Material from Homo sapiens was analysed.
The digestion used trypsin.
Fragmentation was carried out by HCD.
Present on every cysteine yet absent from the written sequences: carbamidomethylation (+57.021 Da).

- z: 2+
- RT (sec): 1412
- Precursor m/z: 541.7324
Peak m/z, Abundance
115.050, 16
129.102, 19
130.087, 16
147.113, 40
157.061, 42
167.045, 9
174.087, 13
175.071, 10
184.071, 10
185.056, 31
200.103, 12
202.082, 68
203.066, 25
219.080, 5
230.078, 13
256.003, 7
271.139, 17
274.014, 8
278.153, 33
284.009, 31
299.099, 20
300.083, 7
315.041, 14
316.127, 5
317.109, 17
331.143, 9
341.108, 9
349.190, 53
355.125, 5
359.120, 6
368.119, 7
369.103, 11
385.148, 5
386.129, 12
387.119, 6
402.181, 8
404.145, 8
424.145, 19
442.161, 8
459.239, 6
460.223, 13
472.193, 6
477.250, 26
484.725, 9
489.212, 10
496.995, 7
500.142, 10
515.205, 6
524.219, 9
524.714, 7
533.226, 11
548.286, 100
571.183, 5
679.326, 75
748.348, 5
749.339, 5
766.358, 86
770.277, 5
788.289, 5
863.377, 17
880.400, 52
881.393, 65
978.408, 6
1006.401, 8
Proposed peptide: SNN[+0.9840]SMAQAMK
Confidence: strong
Competing matches: SN[+0.9840]NSMAQAMK [very weak]
The fragments leave the site open.
Precursor error: -2.8 ppm | Precursor neutral mass: 1081.450 Da | Residues the ladder does not order: S1-N2
Peak assignments, taking the likeliest candidate: y1-18 (129.102) | y1-17 (130.087) | y1 (147.113) | a2 (174.087) | internal-N[+0.9840]S-28 (175.071) | b2-18 (184.071) | b2-17 (185.056) | internal-AQ (200.103) | b2 (202.082) | internal-N[+0.9840]S (203.066) | internal-SM (219.080) | internal-NN[+0.9840] (230.078) | internal-AQA (271.139) | y2 (278.153) | b3-18 (299.099) | b3-17 (300.083) | b3 (317.109) | internal-MAQ (331.143) | y3 (349.190) | b4-18 (386.129) | b4-17 (387.119) | internal-MAQA (402.181) | b4 (404.145) | y4-18 (459.239) | y4-17 (460.223) | y4 (477.250) | y9-18(2+) (489.212) | precursor-17(2+) (533.226) | y5 (548.286) | y6 (679.326) | y7-18 (748.348) | y7-17 (749.339) | y7 (766.358) | b8-17 (788.289) | y8-18 (863.377) | y8 (881.393) | y9-17 (978.408)